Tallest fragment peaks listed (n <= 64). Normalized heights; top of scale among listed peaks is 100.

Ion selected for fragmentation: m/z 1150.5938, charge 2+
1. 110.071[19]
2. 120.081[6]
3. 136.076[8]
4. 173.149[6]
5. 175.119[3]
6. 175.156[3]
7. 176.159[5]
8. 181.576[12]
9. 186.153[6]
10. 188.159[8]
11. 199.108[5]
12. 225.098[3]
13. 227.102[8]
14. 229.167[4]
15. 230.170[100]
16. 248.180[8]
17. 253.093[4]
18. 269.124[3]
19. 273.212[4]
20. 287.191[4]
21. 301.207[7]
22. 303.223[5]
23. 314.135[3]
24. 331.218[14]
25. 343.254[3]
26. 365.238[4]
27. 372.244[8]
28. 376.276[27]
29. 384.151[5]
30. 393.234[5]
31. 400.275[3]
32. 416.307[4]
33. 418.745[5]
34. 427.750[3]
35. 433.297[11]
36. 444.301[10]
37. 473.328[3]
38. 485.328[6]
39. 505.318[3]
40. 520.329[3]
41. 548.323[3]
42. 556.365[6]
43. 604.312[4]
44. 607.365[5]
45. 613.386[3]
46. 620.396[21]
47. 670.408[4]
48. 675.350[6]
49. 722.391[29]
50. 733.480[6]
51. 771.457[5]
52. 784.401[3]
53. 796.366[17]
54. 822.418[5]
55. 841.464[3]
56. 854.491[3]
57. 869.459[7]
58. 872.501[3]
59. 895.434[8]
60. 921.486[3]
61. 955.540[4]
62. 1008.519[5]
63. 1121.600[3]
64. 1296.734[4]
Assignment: [TMT6plex]-TLYDFPGNDAEDLPFK[TMT6plex]
ID confidence: 99%
Formula: C101[13C]8H160N20[15N]2O32 | Calculated monoisotopic mass: 2299.1778 Da | Mass error: -2.1 ppm | Matched intensity: 49% | Cleavages seen: 8 of 15 | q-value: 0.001 | Organism: Mus musculus
Annotated peaks:
1. 110.071[19] "?"
2. 120.081[6] "imm(F)"
3. 136.076[8] "imm(Y)"
4. 173.149[6] "?"
5. 175.119[3] "?"
6. 175.156[3] "?"
7. 176.159[5] "?"
8. 181.576[12] "?"
9. 186.153[6] "?"
10. 188.159[8] "?"
11. 199.108[5] "?"
12. 225.098[3] "?"
13. 227.102[8] "?"
14. 229.167[4] "?"
15. 230.170[100] "whole tag"
16. 248.180[8] "?"
17. 253.093[4] "?"
18. 269.124[3] "internal-PGN"
19. 273.212[4] "?"
20. 287.191[4] "?"
21. 301.207[7] "?"
22. 303.223[5] "a1"
23. 314.135[3] "?"
24. 331.218[14] "b1"
25. 343.254[3] "?"
26. 365.238[4] "?"
27. 372.244[8] "?"
28. 376.276[27] "y1"
29. 384.151[5] "internal-PGND"
30. 393.234[5] "?"
31. 400.275[3] "?"
32. 416.307[4] "a2"
33. 418.745[5] "?"
34. 427.750[3] "?"
35. 433.297[11] "?"
36. 444.301[10] "b2"
37. 473.328[3] "?"
38. 485.328[6] "?"
39. 505.318[3] "?"
40. 520.329[3] "?"
41. 548.323[3] "?"
42. 556.365[6] "?"
43. 604.312[4] "?"
44. 607.365[5] "b3"
45. 613.386[3] "?"
46. 620.396[21] "y3"
47. 670.408[4] "?"
48. 675.350[6] "?"
49. 722.391[29] "b4"
50. 733.480[6] "y4"
51. 771.457[5] "?"
52. 784.401[3] "?"
53. 796.366[17] "?"
54. 822.418[5] "?"
55. 841.464[3] "a5"
56. 854.491[3] "?"
57. 869.459[7] "b5"
58. 872.501[3] "?"
59. 895.434[8] "?"
60. 921.486[3] "?"
61. 955.540[4] "?"
62. 1008.519[5] "?"
63. 1121.600[3] "?"
64. 1296.734[4] "?"
Probable second peptide in the scan: [TMT6plex]-STGEAFVQFASQEIAEK[TMT6plex] [z=2] - y2 505.318, b4 604.312, b5 675.350, b6 822.418, b7 921.486

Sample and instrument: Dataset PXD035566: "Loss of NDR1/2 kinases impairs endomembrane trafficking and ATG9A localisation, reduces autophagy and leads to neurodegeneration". Sample species: Mus musculus. Cleavage enzyme: trypsin. Fragment spectra were generated by HCD and measured on Orbitrap Eclipse.